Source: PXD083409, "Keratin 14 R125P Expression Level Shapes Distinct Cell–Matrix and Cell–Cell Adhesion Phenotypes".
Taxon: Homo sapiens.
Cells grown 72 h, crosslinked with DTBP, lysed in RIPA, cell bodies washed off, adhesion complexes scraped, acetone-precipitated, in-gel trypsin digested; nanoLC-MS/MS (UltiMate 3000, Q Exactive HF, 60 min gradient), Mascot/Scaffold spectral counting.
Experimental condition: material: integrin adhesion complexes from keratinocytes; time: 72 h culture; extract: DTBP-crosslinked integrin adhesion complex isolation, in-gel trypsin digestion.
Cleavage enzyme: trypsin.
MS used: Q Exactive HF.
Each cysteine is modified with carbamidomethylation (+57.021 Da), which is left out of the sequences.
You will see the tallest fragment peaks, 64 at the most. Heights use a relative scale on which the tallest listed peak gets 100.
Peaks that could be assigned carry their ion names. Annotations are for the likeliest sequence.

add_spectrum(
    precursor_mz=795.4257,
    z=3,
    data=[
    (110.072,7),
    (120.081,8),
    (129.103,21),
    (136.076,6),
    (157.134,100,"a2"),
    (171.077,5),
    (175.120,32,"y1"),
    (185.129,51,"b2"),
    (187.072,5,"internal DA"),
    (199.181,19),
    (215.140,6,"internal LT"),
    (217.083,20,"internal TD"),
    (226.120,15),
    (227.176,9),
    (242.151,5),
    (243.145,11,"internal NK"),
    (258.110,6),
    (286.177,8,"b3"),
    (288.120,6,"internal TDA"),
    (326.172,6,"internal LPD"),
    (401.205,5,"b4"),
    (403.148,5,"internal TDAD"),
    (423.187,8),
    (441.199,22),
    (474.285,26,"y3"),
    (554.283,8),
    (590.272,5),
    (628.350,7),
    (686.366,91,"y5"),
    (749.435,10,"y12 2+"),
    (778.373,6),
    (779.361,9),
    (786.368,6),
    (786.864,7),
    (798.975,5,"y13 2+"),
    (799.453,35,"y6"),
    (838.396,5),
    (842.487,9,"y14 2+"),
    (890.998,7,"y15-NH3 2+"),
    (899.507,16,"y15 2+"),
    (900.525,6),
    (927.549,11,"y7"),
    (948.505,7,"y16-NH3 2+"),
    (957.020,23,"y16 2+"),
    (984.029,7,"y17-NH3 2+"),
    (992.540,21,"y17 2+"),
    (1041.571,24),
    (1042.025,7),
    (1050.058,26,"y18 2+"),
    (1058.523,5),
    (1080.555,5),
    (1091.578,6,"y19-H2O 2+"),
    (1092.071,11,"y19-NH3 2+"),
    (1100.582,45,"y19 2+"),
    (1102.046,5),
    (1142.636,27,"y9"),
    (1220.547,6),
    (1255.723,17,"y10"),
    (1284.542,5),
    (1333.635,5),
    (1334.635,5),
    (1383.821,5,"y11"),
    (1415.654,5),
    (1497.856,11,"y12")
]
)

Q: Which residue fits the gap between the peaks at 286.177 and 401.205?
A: The residue matching the gap of 115.028 is aspartate (D), residue mass 115.027.

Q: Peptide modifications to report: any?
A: No reportable modification.

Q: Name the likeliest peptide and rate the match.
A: ALTDADNSVNKLTNKLPDLWR
Probability correct: 99%

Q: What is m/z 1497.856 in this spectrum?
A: The signal at m/z 1497.856 corresponds to y12, namely the last 12 residues (NKLTNKLPDLWR), charge 1+.

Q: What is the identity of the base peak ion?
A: You are looking at a2 at m/z 157.134, which corresponds to the first 2 residues (AL), charge 1+, minus CO.

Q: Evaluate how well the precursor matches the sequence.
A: The theoretical value, m/z 795.4238, yields a relative error of +2.4 ppm.

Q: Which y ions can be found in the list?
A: y1, y3, y5, y6, y7, y9, y10, y11, y12, y13, y14, y15, y16, y17, y18 and y19.